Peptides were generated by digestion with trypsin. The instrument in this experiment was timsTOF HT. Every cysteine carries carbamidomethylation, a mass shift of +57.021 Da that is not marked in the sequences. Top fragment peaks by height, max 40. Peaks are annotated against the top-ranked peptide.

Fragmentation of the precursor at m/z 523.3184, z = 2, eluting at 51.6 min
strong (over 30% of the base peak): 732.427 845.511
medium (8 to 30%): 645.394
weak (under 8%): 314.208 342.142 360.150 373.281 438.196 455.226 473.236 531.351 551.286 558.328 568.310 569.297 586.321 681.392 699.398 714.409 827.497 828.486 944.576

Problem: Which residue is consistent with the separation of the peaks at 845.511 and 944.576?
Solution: Difference 99.065, in line with valine (V) (residue mass 99.068).

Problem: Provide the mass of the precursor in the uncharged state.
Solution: The expression (m/z − 1.00728) × 2 evaluates to 1044.622 Da.

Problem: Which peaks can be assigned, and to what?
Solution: {"373.281": "y3", "531.351": "y5", "645.394": "y6", "732.427": "y7", "845.511": "y8", "944.576": "y9", "314.208": "b3", "714.409": "y7-H2O", "827.497": "y8-H2O", "828.486": "y8-NH3", "360.150": "SNGT internal"}

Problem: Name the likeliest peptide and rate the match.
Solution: TVLSNGTIIK
Confidence: 0.99
Other contenders: nothing close

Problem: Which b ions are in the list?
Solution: b3.

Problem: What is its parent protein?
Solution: Uncharacterized protein (A0A6M4B9V7, Pseudomonas phage), residues 112 to 121.

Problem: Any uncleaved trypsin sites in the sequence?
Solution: None were missed.